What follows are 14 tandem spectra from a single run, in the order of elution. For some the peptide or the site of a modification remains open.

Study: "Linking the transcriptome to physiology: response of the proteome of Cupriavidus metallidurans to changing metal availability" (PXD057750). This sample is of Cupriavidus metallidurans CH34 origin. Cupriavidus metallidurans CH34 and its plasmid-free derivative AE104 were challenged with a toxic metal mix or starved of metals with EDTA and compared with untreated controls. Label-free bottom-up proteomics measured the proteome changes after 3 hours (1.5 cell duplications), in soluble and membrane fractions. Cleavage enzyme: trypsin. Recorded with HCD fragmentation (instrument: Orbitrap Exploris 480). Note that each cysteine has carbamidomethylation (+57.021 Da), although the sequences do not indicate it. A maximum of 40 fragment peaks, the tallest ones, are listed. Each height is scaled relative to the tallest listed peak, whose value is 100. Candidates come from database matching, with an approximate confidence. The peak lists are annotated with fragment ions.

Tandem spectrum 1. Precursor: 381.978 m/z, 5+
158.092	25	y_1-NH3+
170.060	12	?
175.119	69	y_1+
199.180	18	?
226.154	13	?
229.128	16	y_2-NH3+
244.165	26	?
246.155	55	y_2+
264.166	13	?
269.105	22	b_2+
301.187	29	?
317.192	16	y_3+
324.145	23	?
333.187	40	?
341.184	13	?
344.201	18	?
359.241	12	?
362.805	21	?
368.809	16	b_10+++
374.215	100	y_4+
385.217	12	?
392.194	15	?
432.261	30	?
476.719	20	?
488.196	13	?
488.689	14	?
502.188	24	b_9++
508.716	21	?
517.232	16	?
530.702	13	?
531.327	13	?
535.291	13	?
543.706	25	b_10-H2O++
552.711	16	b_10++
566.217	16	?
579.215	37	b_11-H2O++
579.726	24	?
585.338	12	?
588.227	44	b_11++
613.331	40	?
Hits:
1) MHACGHDGHTAMLLGAAR | 90%
Formula: C77H124N28O23S3 | Share of listed intensity explained: 48% | Cleavages seen: 8 of 17 | Neutral mass: 1904.854 Da

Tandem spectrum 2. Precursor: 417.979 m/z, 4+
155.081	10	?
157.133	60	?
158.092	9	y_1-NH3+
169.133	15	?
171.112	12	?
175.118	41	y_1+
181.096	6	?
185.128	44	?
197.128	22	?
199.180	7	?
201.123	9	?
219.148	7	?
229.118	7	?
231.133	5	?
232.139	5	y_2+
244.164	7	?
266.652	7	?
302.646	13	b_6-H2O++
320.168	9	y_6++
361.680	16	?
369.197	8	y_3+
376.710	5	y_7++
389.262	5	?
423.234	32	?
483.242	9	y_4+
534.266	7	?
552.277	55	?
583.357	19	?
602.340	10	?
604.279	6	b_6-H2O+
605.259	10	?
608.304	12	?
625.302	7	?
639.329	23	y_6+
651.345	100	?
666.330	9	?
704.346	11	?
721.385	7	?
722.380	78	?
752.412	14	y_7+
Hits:
1) QLAGHDVPVIGVNHGR | 90%
Formula: C72H117N25O21 | Share of listed intensity explained: 19% | Cleavages seen: 6 of 15 | Neutral mass: 1667.887 Da

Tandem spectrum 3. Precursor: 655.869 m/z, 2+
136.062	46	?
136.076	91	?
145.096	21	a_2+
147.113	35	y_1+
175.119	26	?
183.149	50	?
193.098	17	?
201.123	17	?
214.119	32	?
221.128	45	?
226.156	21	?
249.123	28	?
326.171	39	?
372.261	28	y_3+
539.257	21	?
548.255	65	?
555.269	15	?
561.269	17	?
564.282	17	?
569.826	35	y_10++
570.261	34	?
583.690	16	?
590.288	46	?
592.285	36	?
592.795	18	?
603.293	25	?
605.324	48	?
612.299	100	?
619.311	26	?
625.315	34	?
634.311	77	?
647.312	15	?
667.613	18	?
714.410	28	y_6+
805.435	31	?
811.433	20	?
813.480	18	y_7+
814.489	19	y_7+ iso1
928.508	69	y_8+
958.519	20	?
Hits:
1) ATPLDVVENPKK | 99%
Formula: C58H99N15O19 | Share of listed intensity explained: 18% | Cleavages seen: 6 of 11 | Neutral mass: 1309.723 Da

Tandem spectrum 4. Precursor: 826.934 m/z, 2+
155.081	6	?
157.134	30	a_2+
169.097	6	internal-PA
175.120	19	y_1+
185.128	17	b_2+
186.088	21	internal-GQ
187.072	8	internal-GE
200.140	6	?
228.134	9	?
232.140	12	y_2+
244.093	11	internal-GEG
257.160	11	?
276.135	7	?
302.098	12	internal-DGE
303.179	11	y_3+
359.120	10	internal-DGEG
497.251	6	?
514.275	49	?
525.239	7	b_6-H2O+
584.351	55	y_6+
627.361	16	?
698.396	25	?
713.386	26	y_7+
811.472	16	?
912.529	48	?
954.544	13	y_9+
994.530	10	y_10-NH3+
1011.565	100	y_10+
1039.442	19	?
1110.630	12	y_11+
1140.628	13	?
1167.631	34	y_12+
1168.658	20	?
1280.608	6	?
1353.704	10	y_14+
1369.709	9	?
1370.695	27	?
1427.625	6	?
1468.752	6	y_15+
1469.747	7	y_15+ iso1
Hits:
1) ALDGEGVGQIEPALAGR | 99%
Formula: C70H117N21O25 | Share of listed intensity explained: 60% | Cleavages seen: 11 of 16 | Neutral mass: 1651.853 Da

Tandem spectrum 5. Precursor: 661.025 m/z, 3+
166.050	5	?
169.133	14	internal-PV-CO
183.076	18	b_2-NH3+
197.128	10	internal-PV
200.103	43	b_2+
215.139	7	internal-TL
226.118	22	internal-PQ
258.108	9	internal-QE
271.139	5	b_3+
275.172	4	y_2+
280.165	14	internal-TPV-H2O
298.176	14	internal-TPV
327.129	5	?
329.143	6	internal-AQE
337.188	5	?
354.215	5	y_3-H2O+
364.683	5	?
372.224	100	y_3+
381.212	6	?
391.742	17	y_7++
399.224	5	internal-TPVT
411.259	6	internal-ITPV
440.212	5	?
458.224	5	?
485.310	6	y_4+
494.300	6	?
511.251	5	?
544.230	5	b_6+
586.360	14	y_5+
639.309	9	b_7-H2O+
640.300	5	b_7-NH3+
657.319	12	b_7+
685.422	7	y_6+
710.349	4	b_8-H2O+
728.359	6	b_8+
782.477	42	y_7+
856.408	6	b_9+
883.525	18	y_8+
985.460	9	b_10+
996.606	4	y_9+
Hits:
1) AQADGTLAQEITPVTIPQK | 99%
Formula: C86H145N23O30 | Share of listed intensity explained: 91% | Cleavages seen: 14 of 18 | Neutral mass: 1980.053 Da

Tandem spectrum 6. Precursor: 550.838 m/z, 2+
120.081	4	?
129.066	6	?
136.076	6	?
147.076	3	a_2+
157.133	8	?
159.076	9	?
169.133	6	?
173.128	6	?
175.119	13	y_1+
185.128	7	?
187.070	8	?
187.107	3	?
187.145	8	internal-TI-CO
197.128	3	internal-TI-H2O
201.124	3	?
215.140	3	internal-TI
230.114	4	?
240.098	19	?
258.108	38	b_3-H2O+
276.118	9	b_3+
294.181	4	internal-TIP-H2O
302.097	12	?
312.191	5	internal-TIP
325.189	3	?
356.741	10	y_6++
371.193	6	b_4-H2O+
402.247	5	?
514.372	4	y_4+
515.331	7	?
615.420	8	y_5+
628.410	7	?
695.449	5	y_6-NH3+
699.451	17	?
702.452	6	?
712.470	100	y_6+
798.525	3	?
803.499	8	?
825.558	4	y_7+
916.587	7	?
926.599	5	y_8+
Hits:
1) SSTIPTLLLR | 99%
Formula: C49H89N13O15 | Share of listed intensity explained: 58% | Cleavages seen: 6 of 9 | Neutral mass: 1099.661 Da

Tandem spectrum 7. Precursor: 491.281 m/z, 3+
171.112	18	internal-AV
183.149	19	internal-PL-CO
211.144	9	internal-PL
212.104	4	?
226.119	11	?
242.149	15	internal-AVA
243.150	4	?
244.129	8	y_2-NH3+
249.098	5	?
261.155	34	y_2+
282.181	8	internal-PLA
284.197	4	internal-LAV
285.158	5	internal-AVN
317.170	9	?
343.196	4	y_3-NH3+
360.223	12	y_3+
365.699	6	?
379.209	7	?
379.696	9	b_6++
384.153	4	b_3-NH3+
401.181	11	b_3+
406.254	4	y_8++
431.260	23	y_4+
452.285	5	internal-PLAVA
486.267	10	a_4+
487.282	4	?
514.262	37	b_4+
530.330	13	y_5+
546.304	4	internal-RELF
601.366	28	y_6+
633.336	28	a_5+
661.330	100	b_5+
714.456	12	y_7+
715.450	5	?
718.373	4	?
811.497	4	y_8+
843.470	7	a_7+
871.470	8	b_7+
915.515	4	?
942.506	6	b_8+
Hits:
1) DRELFPLAVAVNK | 99%
Formula: C67H110N18O19 | Share of listed intensity explained: 88% | Cleavages seen: 9 of 12 | Neutral mass: 1470.821 Da

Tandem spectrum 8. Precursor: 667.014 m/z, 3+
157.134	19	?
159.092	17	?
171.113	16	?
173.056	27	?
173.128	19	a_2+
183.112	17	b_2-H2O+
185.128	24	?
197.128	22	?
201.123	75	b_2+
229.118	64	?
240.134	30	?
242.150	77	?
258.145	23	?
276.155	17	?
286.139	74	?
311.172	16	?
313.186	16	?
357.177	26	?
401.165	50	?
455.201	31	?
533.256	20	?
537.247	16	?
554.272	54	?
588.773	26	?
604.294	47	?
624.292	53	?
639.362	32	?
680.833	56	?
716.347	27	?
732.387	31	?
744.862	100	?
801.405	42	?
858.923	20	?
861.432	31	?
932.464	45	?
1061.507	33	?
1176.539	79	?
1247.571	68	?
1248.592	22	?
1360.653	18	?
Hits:
1) VTLQQQVSAQLEAHFGDK | 60%
Neutral mass: 1998.020 Da
Likely interfering peptide: GDLDLGALADEAEKAEQEK/3 at m/z 667.99, with b_2+ 173.056, y_2+ 276.155, b_3+ 286.139, b_4+ 401.165, y_4+ 533.256, y_5+ 604.294, y_6+ 732.387, y_7+ 861.432, y_8+ 932.464, y_9+ 1061.507, y_10+ 1176.539, y_11+ 1247.571, y_12+ 1360.653

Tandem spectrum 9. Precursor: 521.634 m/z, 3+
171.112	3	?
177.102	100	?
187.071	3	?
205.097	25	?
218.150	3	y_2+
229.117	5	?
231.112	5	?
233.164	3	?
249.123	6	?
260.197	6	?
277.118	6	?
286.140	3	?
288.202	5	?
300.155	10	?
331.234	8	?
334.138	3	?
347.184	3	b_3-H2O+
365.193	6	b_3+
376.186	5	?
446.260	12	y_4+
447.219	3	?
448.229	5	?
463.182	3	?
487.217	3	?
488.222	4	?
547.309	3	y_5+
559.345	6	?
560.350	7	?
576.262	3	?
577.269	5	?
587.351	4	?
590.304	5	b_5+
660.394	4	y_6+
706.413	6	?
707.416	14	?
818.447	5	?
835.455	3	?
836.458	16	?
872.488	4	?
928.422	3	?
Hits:
1) HNLPQLSILTLDAK | 90%
Formula: C70H119N19O21 | Share of listed intensity explained: 11% | Cleavages seen: 6 of 13 | Neutral mass: 1561.880 Da
Likely interfering peptide: GFEFIDAIK/2 at m/z 520.28, with b_2+ 205.097, y_2+ 260.197, y_3+ 331.234, b_3+ 334.138, y_5+ 559.345, y_6+ 706.413, y_7+ 835.455

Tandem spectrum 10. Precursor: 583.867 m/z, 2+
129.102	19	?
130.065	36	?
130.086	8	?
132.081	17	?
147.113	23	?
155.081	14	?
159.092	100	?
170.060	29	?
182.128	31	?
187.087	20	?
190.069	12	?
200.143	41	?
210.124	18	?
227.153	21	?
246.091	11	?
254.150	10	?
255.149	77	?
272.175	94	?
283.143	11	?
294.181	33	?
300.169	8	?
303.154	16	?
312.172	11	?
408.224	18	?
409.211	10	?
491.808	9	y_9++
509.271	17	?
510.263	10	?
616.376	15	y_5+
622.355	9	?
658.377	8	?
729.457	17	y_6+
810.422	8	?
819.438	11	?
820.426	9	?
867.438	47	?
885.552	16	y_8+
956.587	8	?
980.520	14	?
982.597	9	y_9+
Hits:
1) IAPGVLSQILR | 90%
Formula: C53H95N15O14 | Share of listed intensity explained: 7% | Cleavages seen: 4 of 10 | Neutral mass: 1165.719 Da
Likely interfering peptide: WLGGMLTNFK/2 at m/z 583.80, with y_1+ 147.113, y_2+ 294.181, b_2+ 300.169, y_3+ 408.224, y_4+ 509.271, y_5+ 622.355, y_8+ 867.438, y_9+ 980.520

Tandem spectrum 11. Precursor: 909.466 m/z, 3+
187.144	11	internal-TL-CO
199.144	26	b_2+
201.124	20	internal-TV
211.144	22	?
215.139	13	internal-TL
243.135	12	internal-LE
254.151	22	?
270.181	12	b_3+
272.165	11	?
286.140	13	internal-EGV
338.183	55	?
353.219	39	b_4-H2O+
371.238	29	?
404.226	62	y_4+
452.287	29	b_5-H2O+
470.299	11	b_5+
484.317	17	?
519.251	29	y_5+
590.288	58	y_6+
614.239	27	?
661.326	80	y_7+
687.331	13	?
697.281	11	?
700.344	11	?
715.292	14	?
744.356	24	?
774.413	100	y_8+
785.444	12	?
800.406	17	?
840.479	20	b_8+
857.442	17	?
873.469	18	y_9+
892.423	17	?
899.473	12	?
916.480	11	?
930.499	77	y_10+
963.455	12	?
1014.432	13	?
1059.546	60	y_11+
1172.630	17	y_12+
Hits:
1) VVATVLEQPADGSADTLEGVLAADSAAR | 90%
Formula: C115H192N32O44 | Share of listed intensity explained: 66% | Cleavages seen: 13 of 27 | Neutral mass: 2725.376 Da

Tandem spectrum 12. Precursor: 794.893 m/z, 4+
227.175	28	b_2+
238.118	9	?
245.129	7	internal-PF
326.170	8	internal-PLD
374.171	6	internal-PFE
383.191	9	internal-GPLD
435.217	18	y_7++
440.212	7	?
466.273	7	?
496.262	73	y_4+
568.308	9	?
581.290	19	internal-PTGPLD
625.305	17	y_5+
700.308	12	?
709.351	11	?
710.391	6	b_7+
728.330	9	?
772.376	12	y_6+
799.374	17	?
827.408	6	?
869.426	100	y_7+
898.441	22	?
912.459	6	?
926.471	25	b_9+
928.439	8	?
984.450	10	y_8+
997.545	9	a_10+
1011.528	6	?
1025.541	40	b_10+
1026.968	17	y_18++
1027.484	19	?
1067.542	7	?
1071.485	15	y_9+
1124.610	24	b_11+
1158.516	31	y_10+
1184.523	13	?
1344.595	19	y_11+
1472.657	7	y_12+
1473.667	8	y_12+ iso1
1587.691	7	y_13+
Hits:
1) LLAFAGHTDVVPTGPLDQWSSDPFEPSHR | 99%
Formula: C144H210N38O44 | Share of listed intensity explained: 75% | Cleavages seen: 15 of 28 | Neutral mass: 3175.543 Da

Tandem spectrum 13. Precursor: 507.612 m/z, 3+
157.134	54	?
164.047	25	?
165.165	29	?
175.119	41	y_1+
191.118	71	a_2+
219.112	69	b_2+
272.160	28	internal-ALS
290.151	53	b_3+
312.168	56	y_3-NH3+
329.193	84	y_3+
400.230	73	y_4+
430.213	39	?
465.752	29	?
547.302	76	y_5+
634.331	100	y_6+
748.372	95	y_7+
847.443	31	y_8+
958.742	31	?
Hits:
1) FAALSALVNSFAPGR | 99%
Formula: C70H109N19O19 | Share of listed intensity explained: 79% | Cleavages seen: 9 of 14 | Neutral mass: 1519.814 Da

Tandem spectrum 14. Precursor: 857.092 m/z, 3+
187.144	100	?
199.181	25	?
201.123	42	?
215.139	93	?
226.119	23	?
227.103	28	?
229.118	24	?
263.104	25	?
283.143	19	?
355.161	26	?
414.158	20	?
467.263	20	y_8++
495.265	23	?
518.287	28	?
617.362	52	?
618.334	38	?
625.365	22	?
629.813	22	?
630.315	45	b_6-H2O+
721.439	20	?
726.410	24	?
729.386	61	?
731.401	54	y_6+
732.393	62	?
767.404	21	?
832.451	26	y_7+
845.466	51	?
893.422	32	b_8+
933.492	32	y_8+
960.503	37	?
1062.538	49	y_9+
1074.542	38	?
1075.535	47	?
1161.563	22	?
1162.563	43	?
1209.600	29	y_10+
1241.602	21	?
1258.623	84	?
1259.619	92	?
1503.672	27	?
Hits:
1) YKGLGEMNPEQLFETTLDVTQR | 90%
Formula: C112H177N29O38S | Share of listed intensity explained: 19% | Cleavages seen: 6 of 21 | Neutral mass: 2568.254 Da
Likely interfering peptide: TLIAGGNVLLLDEPSNDLDVETLR/3 at m/z 856.46, with b_2+ 215.139, y_4+ 518.287, y_5+ 617.362, b_8+ 726.410, y_7+ 845.466, y_9+ 1074.542, y_10+ 1161.563, y_11+ 1258.623